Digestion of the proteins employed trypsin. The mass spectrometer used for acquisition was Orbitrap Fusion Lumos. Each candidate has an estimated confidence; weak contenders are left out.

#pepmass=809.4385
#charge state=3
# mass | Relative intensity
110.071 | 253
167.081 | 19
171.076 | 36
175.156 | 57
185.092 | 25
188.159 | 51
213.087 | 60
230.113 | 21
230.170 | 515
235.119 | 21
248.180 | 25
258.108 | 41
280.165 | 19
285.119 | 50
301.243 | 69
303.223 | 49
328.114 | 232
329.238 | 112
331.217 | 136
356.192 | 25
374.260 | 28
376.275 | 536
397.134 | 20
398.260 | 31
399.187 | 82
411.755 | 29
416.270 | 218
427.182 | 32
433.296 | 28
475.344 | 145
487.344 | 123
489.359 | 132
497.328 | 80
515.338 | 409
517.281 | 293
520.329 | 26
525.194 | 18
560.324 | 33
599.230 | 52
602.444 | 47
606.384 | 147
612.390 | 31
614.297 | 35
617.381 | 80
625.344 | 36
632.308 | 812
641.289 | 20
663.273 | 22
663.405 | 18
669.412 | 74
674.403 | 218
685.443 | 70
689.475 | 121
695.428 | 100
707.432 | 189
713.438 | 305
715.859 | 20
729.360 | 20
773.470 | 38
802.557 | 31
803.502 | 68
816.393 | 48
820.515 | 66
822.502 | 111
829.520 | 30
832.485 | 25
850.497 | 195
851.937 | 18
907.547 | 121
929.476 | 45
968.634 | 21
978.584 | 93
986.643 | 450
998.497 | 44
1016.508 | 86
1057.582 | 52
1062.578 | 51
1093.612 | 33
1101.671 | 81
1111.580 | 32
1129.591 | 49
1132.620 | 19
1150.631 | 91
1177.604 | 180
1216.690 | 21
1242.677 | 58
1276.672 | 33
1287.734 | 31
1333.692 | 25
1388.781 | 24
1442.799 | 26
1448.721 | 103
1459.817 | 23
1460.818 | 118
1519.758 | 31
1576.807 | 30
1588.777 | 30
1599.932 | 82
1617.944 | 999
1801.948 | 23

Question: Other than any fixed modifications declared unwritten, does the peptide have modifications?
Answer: Yes, modified as follows: a TMT 6/10/11-plex tag on the N-terminus and a TMT 6/10/11-plex tag on K19.

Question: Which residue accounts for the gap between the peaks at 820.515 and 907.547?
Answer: A residue mass of 87.032, that of serine (S), matches the observed gap of 87.032.

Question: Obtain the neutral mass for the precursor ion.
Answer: Applying (m/z − 1.00728) × 3 yields 2425.294 Da.

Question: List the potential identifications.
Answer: {"[TMT6plex]-VSVPTHPDDVGDASLTMVK[TMT6plex]": "high"}

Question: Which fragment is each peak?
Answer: Imm-H 110.071 | intact tag 230.170 | a1 301.243 | int(PDD) 328.114 | b1 329.238 | y1 376.275 | b2-H2O 398.260 | b2 416.270 | int(PDDV) 427.182 | y2 475.344 | a3 487.344 | b3-H2O 497.328 | b3 515.338 | int(PDDVGD) 599.230 | y3 606.384 | b4 612.390 | int(PTHPDD) 663.273 | a5 685.443 | b5-H2O 695.428 | y4 707.432 | b5 713.438 | b12-H2O^2 715.859 | y5 820.515 | a6 822.502 | b6-H2O 832.485 | b6 850.497 | y6 907.547 | y7 978.584 | b8 1062.578 | y8 1093.612 | y9-H2O 1132.620 | y9 1150.631 | b9 1177.604 | b10 1276.672 | b11 1333.692 | b12 1448.721 | b13 1519.758 | y13 1576.807 | b14-H2O 1588.777

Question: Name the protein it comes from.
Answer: Versican core protein (Vcan, Q62059), residues 101 to 119.

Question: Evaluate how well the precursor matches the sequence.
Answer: Using the theoretical m/z of 809.4382, one obtains an error of +0.3 ppm.

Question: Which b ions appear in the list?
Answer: b1, b2, b3, b4, b5, b6, b8, b9, b10, b11, b12 and b13.

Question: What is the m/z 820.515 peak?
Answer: You are looking at y5 at m/z 820.515, which corresponds to the last 5 residues (LTMVK), charge 1+.